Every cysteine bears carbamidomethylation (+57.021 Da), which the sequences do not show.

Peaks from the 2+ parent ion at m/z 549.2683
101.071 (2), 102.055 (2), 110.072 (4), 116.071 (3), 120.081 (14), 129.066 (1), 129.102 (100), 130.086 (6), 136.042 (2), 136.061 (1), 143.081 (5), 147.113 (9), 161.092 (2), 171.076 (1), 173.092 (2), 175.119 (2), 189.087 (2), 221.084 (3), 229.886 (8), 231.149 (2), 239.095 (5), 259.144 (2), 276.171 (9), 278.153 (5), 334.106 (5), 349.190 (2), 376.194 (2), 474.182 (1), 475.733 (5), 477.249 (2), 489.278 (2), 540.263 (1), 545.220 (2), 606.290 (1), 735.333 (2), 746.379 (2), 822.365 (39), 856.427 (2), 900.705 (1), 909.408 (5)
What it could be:
1. FKSEEQAMK (confidence 0.99)
PTMs: none | Precursor mass error: -0.2 ppm | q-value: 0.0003 | Measured neutral mass: 1096.522 Da | Residues the ladder does not order: none
Fragment matches:
101.071 2 imm Q
102.055 2 imm E
110.072 4 n/a
116.071 3 n/a
120.081 14 imm F
129.066 1 n/a
129.102 100 y1-H2O
130.086 6 y1-NH3
136.042 2 n/a
136.061 1 n/a
143.081 5 n/a
147.113 9 y1
161.092 2 n/a
171.076 1 n/a
173.092 2 n/a
175.119 2 n/a
189.087 2 n/a
221.084 3 n/a
229.886 8 n/a
231.149 2 n/a
239.095 5 n/a
259.144 2 b2-NH3
276.171 9 b2
278.153 5 y2
334.106 5 n/a
349.190 2 y3
376.194 2 n/a
474.182 1 internal SEEQ
475.733 5 y8++
477.249 2 y4
489.278 2 n/a
540.263 1 p-H2O++
545.220 2 n/a
606.290 1 y5
735.333 2 y6
746.379 2 n/a
822.365 39 y7
856.427 2 n/a
900.705 1 n/a
909.408 5 n/a

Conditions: The sample analysed here came from Mus musculus. Digested with trypsin. Instrument for these spectra: Q Exactive HF. Processing: isotope clusters collapsed and converted to charge 1; other peaks left as measured.